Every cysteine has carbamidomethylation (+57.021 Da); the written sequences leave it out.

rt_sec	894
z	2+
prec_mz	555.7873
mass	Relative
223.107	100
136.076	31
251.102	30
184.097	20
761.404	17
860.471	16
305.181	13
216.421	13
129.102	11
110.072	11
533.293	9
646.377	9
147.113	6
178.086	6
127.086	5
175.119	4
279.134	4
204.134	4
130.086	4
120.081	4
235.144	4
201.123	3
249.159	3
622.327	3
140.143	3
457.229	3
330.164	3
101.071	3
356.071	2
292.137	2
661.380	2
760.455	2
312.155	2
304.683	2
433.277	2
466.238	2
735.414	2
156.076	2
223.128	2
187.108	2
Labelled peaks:
147.11  y1
204.13  y2
305.18  y3
533.29  y4
646.38  y5
761.40  y6
860.47  y7
251.10  b2
129.10  y1-H2O
130.09  y1-NH3
187.11  y2-NH3
223.11  a2
312.16  internal K(+100.02)T-H2O
330.16  internal K(+100.02)T
457.23  internal DIK(+100.02)
136.08  imm Y
Leading candidate: SYVDIK(+100.02)TGK
Confidence: 0.90
Other contenders: none
Mods: succinylation on K6 | Precursor mass error: -0.4 ppm | Explained intensity: 71% | Cleavages seen: 7 of 8 | From protein: Succinate dehydrogenase [ubiquinone] flavoprotein subunit, mitochondrial (Sdha, Q8K2B3) | Location: 628-636

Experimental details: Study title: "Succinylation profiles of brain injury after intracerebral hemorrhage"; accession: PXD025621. Organism of origin: Mus musculus. The study asks how lysine succinylation of brain proteins changes after intracerebral hemorrhage in mice. Hemorrhage was induced by collagenase injection into the left striatum, with saline-injected sham controls. Brain tissue was taken 3 days later for label-free quantitative succinylproteomics, with three biological replicates per group. The sample: strain: C57BL/6; material: brain tissue; treatment: sham (saline injection); time: 3 days after surgery; extract: succinyllysine-enriched peptides. Digestion was done with trypsin. Note that the data were acquired on Q Exactive HF with HCD fragmentation.